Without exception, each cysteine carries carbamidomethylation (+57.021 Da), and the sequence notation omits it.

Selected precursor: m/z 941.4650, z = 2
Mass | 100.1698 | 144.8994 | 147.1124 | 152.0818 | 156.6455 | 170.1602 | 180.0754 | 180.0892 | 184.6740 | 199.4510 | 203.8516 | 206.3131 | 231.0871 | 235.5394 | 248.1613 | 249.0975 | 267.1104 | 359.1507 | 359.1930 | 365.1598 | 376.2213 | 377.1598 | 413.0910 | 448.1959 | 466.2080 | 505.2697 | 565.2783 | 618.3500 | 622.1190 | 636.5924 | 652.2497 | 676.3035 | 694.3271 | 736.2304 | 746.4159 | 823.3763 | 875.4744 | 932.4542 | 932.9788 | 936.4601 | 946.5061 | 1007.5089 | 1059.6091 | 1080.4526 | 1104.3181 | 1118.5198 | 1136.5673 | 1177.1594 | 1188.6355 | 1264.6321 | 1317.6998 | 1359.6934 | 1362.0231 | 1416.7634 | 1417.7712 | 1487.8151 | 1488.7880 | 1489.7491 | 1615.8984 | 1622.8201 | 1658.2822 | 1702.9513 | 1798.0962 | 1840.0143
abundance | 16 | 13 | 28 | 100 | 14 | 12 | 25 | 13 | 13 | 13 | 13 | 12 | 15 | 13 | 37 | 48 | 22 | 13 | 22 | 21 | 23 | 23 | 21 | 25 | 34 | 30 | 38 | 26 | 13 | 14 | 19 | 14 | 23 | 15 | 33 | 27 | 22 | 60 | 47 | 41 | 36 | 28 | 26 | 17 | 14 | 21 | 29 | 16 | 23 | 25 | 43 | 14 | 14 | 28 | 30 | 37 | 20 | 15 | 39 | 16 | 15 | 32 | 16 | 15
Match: [Acetyl]-HSQAVEELAEQLEQTK (prob. 99%)
Calculated mass: 1880.9116 Da
Precursor mass error: +2.1 ppm
Matched intensity: 48%
Order not fixed by the main ion series: Q3-A4, A9-E10
Ion assignments: 152.0818 (a1), 932.4542 (precursor-H2O²⁺), 249.0975 (b2-H2O), 936.4601 (b8), 565.2783 (b5), 248.1613 (y2), 946.5061 (y8), 466.2080 (b4), 746.4159 (y6), 505.2697 (y4), 147.1124 (y1), 823.3763 (b7), 618.3500 (y5), 448.1959 (b4-H2O), 180.0754 (b1), 1188.6355 (y10), 694.3271 (b6), 377.1598 (b3-H2O), 376.2213 (y3), 267.1104 (b2), 359.1930 (y3-NH3), 1118.5198 (b10-H2O), 676.3035 (b6-H2O)

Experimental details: Sample from Homo sapiens. Digest: trypsin. Fragmentation was done with HCD.